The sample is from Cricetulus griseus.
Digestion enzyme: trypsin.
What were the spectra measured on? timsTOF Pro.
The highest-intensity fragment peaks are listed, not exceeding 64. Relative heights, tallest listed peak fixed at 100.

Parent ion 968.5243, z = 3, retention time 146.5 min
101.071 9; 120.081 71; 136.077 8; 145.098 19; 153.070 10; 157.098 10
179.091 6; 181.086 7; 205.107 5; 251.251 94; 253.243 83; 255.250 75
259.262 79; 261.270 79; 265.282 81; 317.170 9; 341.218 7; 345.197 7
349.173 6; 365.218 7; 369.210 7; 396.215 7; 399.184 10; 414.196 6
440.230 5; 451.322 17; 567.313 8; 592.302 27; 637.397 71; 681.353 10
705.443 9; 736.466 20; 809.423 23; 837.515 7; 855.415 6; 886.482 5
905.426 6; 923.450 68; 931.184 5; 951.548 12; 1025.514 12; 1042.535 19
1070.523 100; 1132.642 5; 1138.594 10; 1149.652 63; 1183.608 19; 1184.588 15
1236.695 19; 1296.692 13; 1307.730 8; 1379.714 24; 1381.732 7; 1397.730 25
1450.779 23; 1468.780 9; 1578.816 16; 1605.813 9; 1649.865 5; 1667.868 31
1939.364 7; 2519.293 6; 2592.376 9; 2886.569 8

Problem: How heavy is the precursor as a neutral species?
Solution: Neutral mass = 3 × (m/z − 1.00728) = 2902.551 Da.

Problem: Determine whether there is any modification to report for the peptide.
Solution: Yes. Modification list: a TMTpro tag on the N-terminus and a TMTpro tag on K20.

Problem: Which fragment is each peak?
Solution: b6 1070.523, Imm-F 120.081, y2 637.397, b5 923.450, y7 1149.652, b12 1667.868, b9 1397.730, b9-18 1379.714, b10-18 1450.779, b4 809.423, y3 736.466, y8 1236.695, a6 1042.535, b7 1183.608, y1 451.322, b11-18 1578.816, b8 1296.692, y5 951.548, b3 681.353, b10 1468.780, Imm-Q 101.071, y9 1307.730, b2 567.313, y4 837.515, internal-PTNT 414.196, b12-18 1649.865, y7-17 1132.642

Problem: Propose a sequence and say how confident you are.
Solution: {"[TMTpro]-DFNQNFILTAQASPTNTVWK[TMTpro]": "99%"}

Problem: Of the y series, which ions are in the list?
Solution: y1, y2, y3, y4, y5, y7, y8 and y9.

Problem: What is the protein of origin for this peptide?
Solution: NTF2-related export protein (Nxt1, G3I3T3), residues 108 to 127.

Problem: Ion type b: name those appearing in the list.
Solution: b2, b3, b4, b5, b6, b7, b8, b9, b10 and b12.

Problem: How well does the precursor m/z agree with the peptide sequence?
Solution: m/z calculated: 968.5231. Resulting error: +1.3 ppm.